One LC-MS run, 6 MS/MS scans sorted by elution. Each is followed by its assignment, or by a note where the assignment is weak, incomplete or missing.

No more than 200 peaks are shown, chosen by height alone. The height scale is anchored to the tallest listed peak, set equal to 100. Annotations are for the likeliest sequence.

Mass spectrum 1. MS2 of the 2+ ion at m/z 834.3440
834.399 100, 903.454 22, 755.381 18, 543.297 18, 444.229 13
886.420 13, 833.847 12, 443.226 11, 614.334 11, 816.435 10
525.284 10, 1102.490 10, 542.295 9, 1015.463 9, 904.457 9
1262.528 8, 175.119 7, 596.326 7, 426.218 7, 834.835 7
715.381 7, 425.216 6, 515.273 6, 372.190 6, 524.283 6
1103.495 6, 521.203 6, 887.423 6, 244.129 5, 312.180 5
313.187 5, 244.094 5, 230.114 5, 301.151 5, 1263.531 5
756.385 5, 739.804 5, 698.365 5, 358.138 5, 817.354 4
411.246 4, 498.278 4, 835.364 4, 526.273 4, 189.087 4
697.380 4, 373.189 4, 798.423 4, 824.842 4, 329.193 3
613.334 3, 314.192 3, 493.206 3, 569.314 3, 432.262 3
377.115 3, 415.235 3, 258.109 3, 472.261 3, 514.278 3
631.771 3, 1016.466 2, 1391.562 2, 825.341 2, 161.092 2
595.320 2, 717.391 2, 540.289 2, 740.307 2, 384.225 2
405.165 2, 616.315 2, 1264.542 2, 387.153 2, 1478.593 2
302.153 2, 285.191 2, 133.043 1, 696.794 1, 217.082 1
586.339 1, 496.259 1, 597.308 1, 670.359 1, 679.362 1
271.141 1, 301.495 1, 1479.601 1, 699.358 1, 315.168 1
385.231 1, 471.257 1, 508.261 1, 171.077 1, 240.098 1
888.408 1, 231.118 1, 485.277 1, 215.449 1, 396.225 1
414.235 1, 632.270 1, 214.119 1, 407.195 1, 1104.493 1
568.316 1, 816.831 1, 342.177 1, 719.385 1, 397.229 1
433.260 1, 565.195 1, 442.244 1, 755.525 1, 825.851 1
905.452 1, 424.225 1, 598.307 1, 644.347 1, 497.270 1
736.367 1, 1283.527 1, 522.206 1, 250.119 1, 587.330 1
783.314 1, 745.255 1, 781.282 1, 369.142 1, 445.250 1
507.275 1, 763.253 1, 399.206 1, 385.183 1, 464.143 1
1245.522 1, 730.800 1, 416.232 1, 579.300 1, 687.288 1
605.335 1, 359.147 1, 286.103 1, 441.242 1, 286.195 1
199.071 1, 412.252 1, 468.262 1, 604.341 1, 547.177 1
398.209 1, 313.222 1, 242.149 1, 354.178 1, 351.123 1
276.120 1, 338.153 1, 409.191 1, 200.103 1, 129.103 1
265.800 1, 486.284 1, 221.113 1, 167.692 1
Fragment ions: y1 175.119 | y2 312.180 | y3 411.246 | y4 540.289 | y6 698.365 | y7 755.381 | y8 886.420 | y9 1015.463 | y10 1102.490 | y11 1262.528 | y11(2+) 631.771 | y12 1391.562 | y13 1478.593 | y13(2+) 739.804 | y14(2+) 783.314 | b2 189.087 | b3 276.120 | b4 405.165 | b5 565.195 | b7 781.282 | y11-NH3 1245.522 | y12-H2O(2+) 687.288 | y13-H2O(2+) 730.800 | b2-H2O 171.077 | b3-H2O 258.109 | b4-H2O 387.153 | b5-H2O 547.177 | b7-H2O 763.253 | a2 161.092 | precursor-H2O(2+) 824.842 | precursor(2+) 833.847 | internal SEC[Carbamidomethyl] 377.115 | internal SSEC[Carbamidomethyl] 464.143 | imm. C(cam) 133.043 | y3 M+1 412.252 | y11(2+) M+1 632.270 | y13(2+) M+1 740.307 | y7 M+1 756.385 | precursor-H2O(2+) M+1 825.341 | y8 M+1 887.423 | y9 M+1 1016.466 | y10 M+1 1103.495 | y10 M+2 1104.493 | y11 M+1 1263.531 | y11 M+2 1264.542 | y13 M+1 1479.601
Leading candidate: TSSEC[Carbamidomethyl]SEMGGTEVHR picked at isotope +1
Probability correct: 99%
Competing matches: none in contention

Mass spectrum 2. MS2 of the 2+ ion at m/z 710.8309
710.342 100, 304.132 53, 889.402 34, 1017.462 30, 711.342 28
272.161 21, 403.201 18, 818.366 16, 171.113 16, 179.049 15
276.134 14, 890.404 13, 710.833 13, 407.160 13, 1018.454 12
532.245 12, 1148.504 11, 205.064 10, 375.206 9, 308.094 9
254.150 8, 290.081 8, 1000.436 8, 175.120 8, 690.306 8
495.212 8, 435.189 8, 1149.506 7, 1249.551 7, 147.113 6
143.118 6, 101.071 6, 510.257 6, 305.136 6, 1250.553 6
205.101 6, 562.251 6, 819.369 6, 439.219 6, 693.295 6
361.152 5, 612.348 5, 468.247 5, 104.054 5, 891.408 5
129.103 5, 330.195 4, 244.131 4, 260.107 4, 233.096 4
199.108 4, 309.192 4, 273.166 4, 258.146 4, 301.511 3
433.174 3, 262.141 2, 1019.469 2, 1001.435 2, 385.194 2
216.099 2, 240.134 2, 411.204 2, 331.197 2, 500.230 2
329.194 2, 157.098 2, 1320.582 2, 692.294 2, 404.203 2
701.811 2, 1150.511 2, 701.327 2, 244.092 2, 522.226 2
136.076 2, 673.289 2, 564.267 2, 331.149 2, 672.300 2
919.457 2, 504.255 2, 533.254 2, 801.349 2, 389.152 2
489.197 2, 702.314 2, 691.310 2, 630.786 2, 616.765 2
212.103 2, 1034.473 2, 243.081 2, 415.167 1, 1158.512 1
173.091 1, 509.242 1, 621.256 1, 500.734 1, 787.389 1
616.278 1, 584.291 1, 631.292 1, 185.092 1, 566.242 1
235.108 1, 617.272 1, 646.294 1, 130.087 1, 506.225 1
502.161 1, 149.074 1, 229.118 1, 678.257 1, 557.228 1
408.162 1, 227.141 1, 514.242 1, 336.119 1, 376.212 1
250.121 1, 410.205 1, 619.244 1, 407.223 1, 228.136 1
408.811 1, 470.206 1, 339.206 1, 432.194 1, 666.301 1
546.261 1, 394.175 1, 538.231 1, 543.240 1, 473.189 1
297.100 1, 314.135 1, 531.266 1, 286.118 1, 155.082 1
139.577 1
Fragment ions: y1 175.120 | y4 562.251 | y5 690.306 | y6 818.366 | y7 889.402 | y8 1017.462 | y9 1148.504 | y10 1249.551 | y11 1320.582 | b2 171.113 | b3 272.161 | b4 403.201 | b5 531.266 | y5-H2O 672.300 | y8-NH3 1000.436 | y8-H2O(2+) 500.230 | y9-NH3(2+) 566.242 | y10-H2O(2+) 616.278 | y10-NH3(2+) 616.765 | b3-H2O 254.150 | b4-H2O 385.194 | b6-H2O 584.291 | a2 143.118 | a4 375.206 | precursor-H2O(2+) 701.327 | precursor-NH3(2+) 701.811 | internal AT-H2O 155.082 | internal AT 173.091 | internal TM-CO 205.101 | internal TM 233.096 | internal MQ 260.107 | internal ATM 304.132 | internal TMQ 361.152 | internal ATMQ 432.194 | imm. Q 101.071 | imm. M 104.054 | b3 M+1 273.166 | internal ATM M+1 305.136 | a4 M+1 376.212 | b4 M+1 404.203 | y8-H2O(2+) M+1 500.734 | y10-NH3(2+) M+1 617.272 | y5 M+1 691.310 | precursor-NH3(2+) M+1 702.314 | y6 M+1 819.369 | y7 M+1 890.404 | y7 M+2 891.408 | y8-NH3 M+1 1001.435 | y9 M+1 1149.506 | y9 M+2 1150.511 | y10 M+1 1250.553
Leading candidate: VATMQAQQEEER picked at isotope +1
Probability correct: 99%
Competing matches: none in contention

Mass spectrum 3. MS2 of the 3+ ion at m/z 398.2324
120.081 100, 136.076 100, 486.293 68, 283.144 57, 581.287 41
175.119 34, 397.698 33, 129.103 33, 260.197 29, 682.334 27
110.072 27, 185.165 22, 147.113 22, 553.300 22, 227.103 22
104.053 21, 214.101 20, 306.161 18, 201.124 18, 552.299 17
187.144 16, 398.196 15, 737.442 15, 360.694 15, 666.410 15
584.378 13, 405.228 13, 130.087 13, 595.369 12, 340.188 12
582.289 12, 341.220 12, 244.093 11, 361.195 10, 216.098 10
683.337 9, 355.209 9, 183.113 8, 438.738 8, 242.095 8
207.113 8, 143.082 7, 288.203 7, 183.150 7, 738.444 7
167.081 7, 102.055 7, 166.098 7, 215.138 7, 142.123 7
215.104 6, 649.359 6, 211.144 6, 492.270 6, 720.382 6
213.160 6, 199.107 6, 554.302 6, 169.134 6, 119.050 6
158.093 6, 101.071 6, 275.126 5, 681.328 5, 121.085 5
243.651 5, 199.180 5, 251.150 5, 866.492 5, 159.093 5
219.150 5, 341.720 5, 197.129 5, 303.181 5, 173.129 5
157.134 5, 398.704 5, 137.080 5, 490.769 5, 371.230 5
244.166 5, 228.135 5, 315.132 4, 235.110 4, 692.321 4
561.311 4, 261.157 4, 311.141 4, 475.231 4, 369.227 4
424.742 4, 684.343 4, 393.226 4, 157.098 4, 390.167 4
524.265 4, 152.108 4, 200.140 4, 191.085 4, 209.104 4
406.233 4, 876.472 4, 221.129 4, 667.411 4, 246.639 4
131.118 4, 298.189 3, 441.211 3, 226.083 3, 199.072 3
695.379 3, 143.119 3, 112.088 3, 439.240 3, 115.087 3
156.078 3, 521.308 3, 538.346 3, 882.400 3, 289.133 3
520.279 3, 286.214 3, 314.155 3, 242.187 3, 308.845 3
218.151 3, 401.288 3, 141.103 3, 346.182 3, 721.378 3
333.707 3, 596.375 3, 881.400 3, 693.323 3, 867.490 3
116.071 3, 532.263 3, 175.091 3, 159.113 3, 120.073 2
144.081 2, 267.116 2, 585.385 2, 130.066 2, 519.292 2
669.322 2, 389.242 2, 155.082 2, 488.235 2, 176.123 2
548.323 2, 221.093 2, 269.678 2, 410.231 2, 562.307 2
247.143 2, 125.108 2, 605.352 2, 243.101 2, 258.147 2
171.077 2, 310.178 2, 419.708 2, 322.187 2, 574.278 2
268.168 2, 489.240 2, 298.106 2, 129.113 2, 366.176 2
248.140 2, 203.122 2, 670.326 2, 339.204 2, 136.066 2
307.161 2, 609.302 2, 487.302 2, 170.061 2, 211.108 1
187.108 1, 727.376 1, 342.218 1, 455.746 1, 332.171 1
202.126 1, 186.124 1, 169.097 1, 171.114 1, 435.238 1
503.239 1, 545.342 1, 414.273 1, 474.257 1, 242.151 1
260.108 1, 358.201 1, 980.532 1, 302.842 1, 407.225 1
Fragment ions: y1 175.119 | y2 288.203 | y3 401.288 | y4 538.346 | y4(2+) 269.678 | y5 595.369 | y5(2+) 298.189 | y6 666.410 | y6(2+) 333.707 | y7 737.442 | y7(2+) 369.227 | y8 866.492 | y9 980.532 | y9(2+) 490.769 | b2 213.160 | y1-NH3 158.093 | y8-H2O(2+) 424.742 | b3-NH3 310.178 | b6-NH3 581.287 | a2 185.165 | imm. E 102.055 | imm. H 110.072 | imm. R-NH3 112.088 | imm. R 129.113 | y1 M+1 176.123 | b6-NH3 M+1 582.289 | y5 M+1 596.375 | y6 M+1 667.411 | y7 M+1 738.444 | y8 M+1 867.490
Leading candidate: VLNEAAGHLLR
Probability correct: 99%
Competing matches: none in contention

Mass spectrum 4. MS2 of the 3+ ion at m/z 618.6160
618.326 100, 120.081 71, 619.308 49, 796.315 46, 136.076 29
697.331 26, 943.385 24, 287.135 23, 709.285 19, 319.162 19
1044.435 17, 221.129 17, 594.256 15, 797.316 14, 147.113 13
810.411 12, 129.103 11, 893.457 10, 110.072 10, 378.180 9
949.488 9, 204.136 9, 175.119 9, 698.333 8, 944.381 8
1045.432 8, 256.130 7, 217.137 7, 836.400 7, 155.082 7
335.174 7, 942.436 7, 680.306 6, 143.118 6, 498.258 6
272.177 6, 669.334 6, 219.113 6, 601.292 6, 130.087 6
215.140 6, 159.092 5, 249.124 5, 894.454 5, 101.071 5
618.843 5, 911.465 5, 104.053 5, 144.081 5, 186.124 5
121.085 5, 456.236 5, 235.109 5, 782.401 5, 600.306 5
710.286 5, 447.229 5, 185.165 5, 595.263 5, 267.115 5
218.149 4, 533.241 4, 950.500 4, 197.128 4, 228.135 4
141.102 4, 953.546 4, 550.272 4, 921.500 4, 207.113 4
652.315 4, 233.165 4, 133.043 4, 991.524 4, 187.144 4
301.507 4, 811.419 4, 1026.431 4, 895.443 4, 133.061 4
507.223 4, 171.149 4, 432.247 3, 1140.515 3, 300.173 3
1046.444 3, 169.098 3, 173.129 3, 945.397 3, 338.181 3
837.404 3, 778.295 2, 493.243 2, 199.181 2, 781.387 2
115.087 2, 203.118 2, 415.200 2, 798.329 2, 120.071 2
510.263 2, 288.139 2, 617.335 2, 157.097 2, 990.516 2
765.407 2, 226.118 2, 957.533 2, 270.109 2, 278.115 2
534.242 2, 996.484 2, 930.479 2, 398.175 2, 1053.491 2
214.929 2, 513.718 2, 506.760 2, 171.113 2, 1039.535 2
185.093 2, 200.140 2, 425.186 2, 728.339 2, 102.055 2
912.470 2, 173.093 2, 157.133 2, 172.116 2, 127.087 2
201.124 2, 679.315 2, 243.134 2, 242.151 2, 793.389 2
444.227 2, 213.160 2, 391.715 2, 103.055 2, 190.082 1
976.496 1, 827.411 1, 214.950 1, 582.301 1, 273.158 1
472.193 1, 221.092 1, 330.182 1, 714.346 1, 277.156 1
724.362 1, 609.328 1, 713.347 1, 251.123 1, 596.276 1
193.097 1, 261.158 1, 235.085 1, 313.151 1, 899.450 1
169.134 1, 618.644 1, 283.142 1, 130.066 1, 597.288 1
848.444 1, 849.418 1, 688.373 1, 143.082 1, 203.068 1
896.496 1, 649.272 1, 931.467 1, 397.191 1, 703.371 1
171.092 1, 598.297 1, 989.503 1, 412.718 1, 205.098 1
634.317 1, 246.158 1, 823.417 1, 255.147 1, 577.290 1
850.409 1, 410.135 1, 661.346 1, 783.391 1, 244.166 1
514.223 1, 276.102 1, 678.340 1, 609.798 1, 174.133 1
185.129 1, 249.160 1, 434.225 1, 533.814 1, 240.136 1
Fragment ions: y1 147.113 | y2 218.149 | y3 378.180 | y4 507.223 | y5 594.256 | y6 709.285 | y7 796.315 | y8 943.385 | y8(2+) 472.193 | y9 1044.435 | b2 273.158 | b3 330.182 | b4 493.243 | b6 697.331 | b7 810.411 | b8 911.465 | b8(2+) 456.236 | y1-H2O 129.103 | y1-NH3 130.087 | y2-H2O 200.140 | y2-NH3 201.124 | y7-H2O 778.295 | y9-H2O 1026.431 | y9-H2O(2+) 513.718 | b2-H2O 255.147 | b2-NH3 256.130 | b3-NH3 313.151 | b5-NH3 533.241 | b6-H2O 679.315 | b6-NH3 680.306 | b7-NH3 793.389 | b8-H2O 893.457 | b8-H2O(2+) 447.229 | a6 669.334 | internal IT-CO 187.144 | internal GY-CO 193.097 | internal IT-H2O 197.128 | internal SD 203.068 | internal GF 205.098 | internal FS-CO 207.113 | internal IT 215.140 | internal GY 221.092 | internal TF-CO 221.129 | internal FI-CO 233.165 | internal FS 235.109 | internal TF 249.124 | internal FI 261.158 | internal GYG 278.115 | internal GYGF 425.186 | imm. E 102.055 | imm. F 120.081 | imm. C(cam) 133.043 | imm. Y 136.076 | imm. F M+1 121.085 | y9-H2O(2+) M+1 514.223 | b5-NH3 M+1 534.242 | y5 M+1 595.263 | b6 M+1 698.333 | y6 M+1 710.286 | y7 M+1 797.316 | b7 M+1 811.419 | b8-H2O M+1 894.454 | b8 M+1 912.470 | y8 M+1 944.381 | y9 M+1 1045.432 | y9 M+2 1046.444
Leading candidate: SK[Carbamidomethyl]GYGFITFSDSEC[Carbamidomethyl]AK
Probability correct: 65%
Competing matches: [Carbamidomethyl]-SKGYGFITFSDSEC[Carbamidomethyl]AK (confidence 10%)

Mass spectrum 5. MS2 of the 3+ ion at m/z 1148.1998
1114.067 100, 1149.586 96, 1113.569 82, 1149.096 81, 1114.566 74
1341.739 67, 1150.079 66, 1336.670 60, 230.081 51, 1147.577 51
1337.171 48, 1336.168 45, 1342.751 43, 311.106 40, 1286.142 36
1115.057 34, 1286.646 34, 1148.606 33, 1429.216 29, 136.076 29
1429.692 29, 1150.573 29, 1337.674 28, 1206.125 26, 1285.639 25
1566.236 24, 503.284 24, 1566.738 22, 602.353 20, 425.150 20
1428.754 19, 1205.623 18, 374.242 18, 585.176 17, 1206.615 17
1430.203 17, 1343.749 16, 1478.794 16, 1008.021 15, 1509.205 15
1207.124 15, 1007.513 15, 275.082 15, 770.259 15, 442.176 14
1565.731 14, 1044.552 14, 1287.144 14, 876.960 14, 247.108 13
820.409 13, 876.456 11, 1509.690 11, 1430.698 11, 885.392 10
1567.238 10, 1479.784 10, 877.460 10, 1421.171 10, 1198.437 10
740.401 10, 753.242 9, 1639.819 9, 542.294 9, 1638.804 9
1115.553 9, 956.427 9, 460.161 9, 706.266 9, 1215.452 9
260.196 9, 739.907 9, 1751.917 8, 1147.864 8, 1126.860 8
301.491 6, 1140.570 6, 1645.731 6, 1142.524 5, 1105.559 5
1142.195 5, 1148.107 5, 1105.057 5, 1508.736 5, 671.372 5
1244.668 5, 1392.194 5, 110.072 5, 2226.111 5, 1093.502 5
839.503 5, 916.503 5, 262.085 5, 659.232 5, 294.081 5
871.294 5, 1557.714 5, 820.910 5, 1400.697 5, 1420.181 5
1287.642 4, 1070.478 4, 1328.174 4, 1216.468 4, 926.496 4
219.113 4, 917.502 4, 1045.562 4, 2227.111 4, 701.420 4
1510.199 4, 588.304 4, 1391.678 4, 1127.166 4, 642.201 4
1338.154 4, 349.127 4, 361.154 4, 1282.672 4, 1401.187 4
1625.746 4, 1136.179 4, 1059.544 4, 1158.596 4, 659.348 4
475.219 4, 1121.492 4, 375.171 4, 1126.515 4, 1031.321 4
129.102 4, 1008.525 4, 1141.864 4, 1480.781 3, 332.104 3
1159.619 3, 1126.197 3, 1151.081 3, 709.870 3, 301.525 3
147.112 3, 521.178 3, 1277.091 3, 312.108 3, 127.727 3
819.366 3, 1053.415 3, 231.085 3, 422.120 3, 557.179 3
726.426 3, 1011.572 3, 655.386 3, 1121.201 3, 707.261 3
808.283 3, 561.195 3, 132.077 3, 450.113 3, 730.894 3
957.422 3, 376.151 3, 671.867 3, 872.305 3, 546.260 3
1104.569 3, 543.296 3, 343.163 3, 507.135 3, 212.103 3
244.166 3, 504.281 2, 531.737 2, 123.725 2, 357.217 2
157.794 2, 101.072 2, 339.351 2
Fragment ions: y1 147.112 | y2 260.196 | y3 374.242 | y4 503.284 | y5 602.353 | y6 701.420 | y8 916.503 | y9 1044.552 | y11 1244.668 | y12 1341.739 | y12(2+) 671.372 | y13 1478.794 | y13(2+) 739.907 | y14 1638.804 | y15 1751.917 | y15(2+) 876.456 | y17(2+) 1007.513 | y19 2226.111 | y19(2+) 1113.569 | y21(2+) 1205.623 | y22(2+) 1285.639 | y23(2+) 1336.168 | y26(2+) 1508.736 | y27(2+) 1565.731 | b2 311.106 | b3 425.150 | b4 585.176 | b5 642.201 | b6 770.259 | b7 871.294 | b8 1031.321 | b10 1215.452 | y1-H2O 129.102 | y3-NH3 357.217 | y13-H2O(2+) 730.894 | y19-H2O(2+) 1104.569 | y19-NH3(2+) 1105.057 | y20-NH3(2+) 1140.570 | y24-NH3(2+) 1391.678 | y25-NH3(2+) 1420.181 | b2-CH4SO 247.108 | b4-CH4SO 521.178 | b6-NH3 753.242 | b10-NH3 1198.437 | precursor-CH4SO(3+) 1126.197 | precursor-NH3(3+) 1141.864 | internal M[Oxidation]N 262.085 | internal NC[Carbamidomethyl] 275.082 | internal NC[Carbamidomethyl]G 332.104 | internal VEN 343.163 | internal TC[Carbamidomethyl]I 375.171 | internal PDY 376.151 | internal NC[Carbamidomethyl]GQ 460.161 | internal PDYV 475.219 | internal PDYVL 588.304 | imm. Q 101.072 | imm. H 110.072 | imm. Y 136.076 | b2 M+1 312.108 | y12(2+) M+1 671.867 | y15(2+) M+1 876.960 | y15(2+) M+2 877.460 | y8 M+1 917.502 | y17(2+) M+1 1008.021 | y17(2+) M+2 1008.525 | y9 M+1 1045.562 | y19-NH3(2+) M+1 1105.559 | y19(2+) M+1 1114.067 | y19(2+) M+2 1114.566 | precursor-NH3(3+) M+1 1142.195 | precursor-NH3(3+) M+2 1142.524 | y21(2+) M+1 1206.125 | y22(2+) M+1 1286.142 | y22(2+) M+2 1286.646 | y22(2+) M+3 1287.144 | y23(2+) M+1 1336.670 | y23(2+) M+2 1337.171 | y23(2+) M+3 1337.674 | y12 M+1 1342.751 | y12 M+2 1343.749 | y27(2+) M+1 1566.236 | y27(2+) M+2 1566.738 | y27(2+) M+3 1567.238 | y14 M+1 1639.819 | y19 M+1 2227.111
Leading candidate: YM[Oxidation]NC[Carbamidomethyl]GQTC[Carbamidomethyl]IAPDYVLC[Carbamidomethyl]HPSIQSQVVENIK picked at isotope +2
Probability correct: 99%
Competing matches: none in contention

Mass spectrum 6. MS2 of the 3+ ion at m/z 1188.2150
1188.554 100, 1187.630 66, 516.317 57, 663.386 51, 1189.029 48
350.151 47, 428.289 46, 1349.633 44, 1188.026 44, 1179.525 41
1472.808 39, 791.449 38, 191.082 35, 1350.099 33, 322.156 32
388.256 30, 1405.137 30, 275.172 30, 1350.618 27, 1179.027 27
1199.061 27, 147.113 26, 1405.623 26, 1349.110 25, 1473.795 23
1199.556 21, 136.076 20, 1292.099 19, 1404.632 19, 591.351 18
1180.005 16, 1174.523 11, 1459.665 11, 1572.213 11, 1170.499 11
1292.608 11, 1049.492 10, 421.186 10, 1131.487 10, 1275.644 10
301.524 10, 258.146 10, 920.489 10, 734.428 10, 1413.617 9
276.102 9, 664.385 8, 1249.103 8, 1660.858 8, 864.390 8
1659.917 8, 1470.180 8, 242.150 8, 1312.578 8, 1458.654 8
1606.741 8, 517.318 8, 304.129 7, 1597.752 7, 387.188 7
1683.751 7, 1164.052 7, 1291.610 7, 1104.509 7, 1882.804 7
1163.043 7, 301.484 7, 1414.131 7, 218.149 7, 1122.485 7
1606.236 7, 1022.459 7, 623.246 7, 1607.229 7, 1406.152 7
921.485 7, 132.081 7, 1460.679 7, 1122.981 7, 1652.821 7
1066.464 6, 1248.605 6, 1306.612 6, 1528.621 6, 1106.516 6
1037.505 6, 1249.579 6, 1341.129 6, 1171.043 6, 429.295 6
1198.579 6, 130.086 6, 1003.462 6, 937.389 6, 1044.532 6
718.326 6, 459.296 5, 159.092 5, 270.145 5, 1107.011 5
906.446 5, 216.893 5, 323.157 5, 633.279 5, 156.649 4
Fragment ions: y1 147.113 | y2 218.149 | y4 428.289 | y5 591.351 | y8 1037.505 | y13 1458.654 | y20(2+) 1163.043 | y21(2+) 1198.579 | y23(2+) 1291.610 | y24(2+) 1349.110 | y29(2+) 1606.236 | b2 350.151 | b3 421.186 | b5 623.246 | b7 864.390 | b9 1066.464 | y1-NH3 130.086 | y25-NH3(2+) 1404.632 | y29-NH3(2+) 1597.752 | b6-H2O 718.326 | a2 322.156 | internal SVA 258.146 | internal ASDL 387.188 | imm. Y 136.076 | imm. W 159.092 | a2 M+1 323.157 | y4 M+1 429.295 | y25-NH3(2+) M+1 1405.137 | y13 M+1 1459.665 | y13 M+2 1460.679 | y29(2+) M+1 1606.741 | y29(2+) M+2 1607.229
Leading candidate: YWASDLQN[Deamidated]SVATQC[Carbamidomethyl]VQLHGGSGYMWEYPIAK picked at isotope +2
Probability correct: 75%
Competing matches: YWASDLQNSVATQC[Carbamidomethyl]VQ[Deamidated]LHGGSGYMWEYPIAK picked at isotope +2 (confidence 5%); YWASDLQNSVATQ[Deamidated]C[Carbamidomethyl]VQLHGGSGYMWEYPIAK picked at isotope +2 (confidence 5%)

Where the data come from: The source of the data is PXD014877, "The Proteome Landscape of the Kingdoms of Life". Sample conditions: organism: Gallus gallus; fraction: high-pH fraction 7. Digestion was done with trypsin. Fragmentation by HCD; spectra measured on Q Exactive.